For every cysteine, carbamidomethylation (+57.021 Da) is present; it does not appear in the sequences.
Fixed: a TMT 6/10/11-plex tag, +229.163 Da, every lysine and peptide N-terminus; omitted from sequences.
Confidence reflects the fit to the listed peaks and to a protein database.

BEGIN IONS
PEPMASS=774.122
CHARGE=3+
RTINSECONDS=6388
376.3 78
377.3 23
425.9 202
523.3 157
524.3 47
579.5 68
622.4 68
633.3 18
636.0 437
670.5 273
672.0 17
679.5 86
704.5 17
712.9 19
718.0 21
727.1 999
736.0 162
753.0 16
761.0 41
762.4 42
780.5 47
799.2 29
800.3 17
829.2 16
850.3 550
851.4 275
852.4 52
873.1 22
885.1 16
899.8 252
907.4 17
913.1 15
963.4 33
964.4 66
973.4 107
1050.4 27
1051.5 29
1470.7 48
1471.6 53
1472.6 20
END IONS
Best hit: IQSQIGGPFLSLPMVFK - very high, 99%
Elemental formula: C104[13C]8H180N22[15N]2O26S
Calculated monoisotopic mass: 2319.3430 Da
Share of listed intensity explained: 89%
Protein match: Mitochondrial nicotinamide adenine dinucleotide transporter SLC25A51 (Slc25a51, Q5HZI9)
Residues: 240-256
Organism: Mus musculus
Measured neutral mass: 2319.344 Da
Residues whose order the peaks leave open: I1-I5, G6-F9, P13-M14
Ion assignments: 727.1 = b_12-H2O++ | 850.3 = y_5 | 636.0 = b_10++ | 851.4 = y_5 isotope | 670.5 = b_11-H2O++ | 899.8 = b_15++ | 425.9 = y_5++ | 736.0 = b_12++ | 523.3 = y_2 | 973.4 = b_16++ | 679.5 = b_11++ | 376.3 = y_1 | 622.4 = y_3 | 579.5 = b_9++ | 1471.6 = b_12 isotope | 1470.7 = b_12 | 524.3 = y_2 isotope | 963.4 = y_6 | 799.2 = b_5 | 1050.4 = y_7 | 873.1 = y_14-H2O++ | 800.3 = b_5 isotope

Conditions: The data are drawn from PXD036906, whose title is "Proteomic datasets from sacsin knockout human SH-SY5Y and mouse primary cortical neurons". The sample analysed here came from Mus musculus. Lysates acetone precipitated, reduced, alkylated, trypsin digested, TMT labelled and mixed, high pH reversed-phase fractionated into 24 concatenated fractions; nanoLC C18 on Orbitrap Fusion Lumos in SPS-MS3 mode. The peptides come from proteins digested with trypsin. Dissociation method: CID. Low-resolution MS/MS; allow 0.5 m/z on fragment masses.